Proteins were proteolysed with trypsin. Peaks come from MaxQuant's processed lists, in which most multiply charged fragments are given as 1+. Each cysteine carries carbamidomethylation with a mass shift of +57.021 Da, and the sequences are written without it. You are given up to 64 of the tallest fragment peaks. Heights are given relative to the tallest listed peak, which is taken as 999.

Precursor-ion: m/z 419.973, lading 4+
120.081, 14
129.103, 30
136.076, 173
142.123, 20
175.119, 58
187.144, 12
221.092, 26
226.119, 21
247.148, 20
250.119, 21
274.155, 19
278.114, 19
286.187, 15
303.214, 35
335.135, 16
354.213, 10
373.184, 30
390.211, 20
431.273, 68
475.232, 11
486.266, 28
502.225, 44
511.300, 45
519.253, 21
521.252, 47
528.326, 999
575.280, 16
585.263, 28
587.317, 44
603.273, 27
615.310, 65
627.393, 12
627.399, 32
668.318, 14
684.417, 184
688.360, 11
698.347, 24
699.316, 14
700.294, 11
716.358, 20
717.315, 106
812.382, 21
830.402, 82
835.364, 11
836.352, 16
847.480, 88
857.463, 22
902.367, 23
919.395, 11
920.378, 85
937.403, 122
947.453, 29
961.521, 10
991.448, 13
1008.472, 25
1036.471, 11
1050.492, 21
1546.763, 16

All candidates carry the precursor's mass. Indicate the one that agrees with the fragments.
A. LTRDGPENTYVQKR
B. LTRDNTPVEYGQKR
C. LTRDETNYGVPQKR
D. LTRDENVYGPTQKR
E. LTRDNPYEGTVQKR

LTRDETNYGVPQKR, listed as C.

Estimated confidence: 0.99
What each peak is:
136.08,Imm-Y
175.12,y1
187.14,a2
221.09,int YG
226.12,int PQ
250.12,int NY-CO
278.11,int NY
286.19,y2-NH3
303.21,y2
335.14,int NYG
354.21,b3-NH3
373.18,int TRD
431.27,y3
486.27,b4
502.23,int TRDE
511.30,y4-NH3
528.33,y4
575.28,b10++
587.32,a5
615.31,b5
627.39,y5
684.42,y6
688.36,a6
698.35,b6-H2O
716.36,b6
830.40,b7
847.48,y7
961.52,y8
1050.49,b9
1546.76,y13-NH3